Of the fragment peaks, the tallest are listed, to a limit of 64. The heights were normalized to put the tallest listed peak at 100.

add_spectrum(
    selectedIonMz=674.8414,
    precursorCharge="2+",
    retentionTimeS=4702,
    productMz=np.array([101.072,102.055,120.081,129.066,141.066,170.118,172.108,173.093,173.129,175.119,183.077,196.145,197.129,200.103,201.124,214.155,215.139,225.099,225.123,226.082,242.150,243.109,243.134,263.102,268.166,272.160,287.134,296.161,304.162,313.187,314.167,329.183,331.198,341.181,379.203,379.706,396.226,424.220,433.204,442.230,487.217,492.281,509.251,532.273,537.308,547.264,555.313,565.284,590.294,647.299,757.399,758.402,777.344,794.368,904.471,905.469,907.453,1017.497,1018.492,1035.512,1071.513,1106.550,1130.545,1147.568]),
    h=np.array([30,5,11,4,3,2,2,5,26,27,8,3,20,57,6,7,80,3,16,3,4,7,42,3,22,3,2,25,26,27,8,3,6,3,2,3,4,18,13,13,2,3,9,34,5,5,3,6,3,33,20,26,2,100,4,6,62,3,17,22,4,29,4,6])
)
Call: ELAQIFDVEER (almost certain, 99%)
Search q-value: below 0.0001; Organism: Paracoccus denitrificans; Neutral mass: 1347.668 Da; Order taken from the database: E1-L2
Annotation:
175.119 → y1 +R
304.162 → y2 +E
433.204 → y3 +E
532.273 → y4 +V
647.299 → y5 +D
794.368 → y6 +F
907.453 → y7 +I
1035.512 → y8 +Q
1106.550 → y9 +A
243.134 → b2 +EL
442.230 → b4 +AQ
555.313 → b5 +I
287.134 → y2-NH3
777.344 → y6-NH3
1017.497 → y8-H2O
1018.492 → y8-NH3
509.251 → y8-H2O^2
225.123 → b2-H2O
296.161 → b3-H2O
424.220 → b4-H2O
537.308 → b5-H2O
102.055 → a1
215.139 → a2
172.108 → AQ-CO internal
200.103 → AQ internal
214.155 → QI-CO internal
242.150 → QI internal
263.102 → FD internal
313.187 → LAQ internal
101.072 → Imm-Q
120.081 → Imm-F

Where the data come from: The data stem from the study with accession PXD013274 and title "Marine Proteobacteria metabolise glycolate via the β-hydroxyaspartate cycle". The sample material stems from Paracoccus denitrificans PD1222. Sample conditions: strain: PD1222; material: cells; time: mid-exponential phase; extract: SDS lysate, tryptic peptides (SP3). Enzymatic digestion was performed using trypsin. The measurements were made on Q Exactive.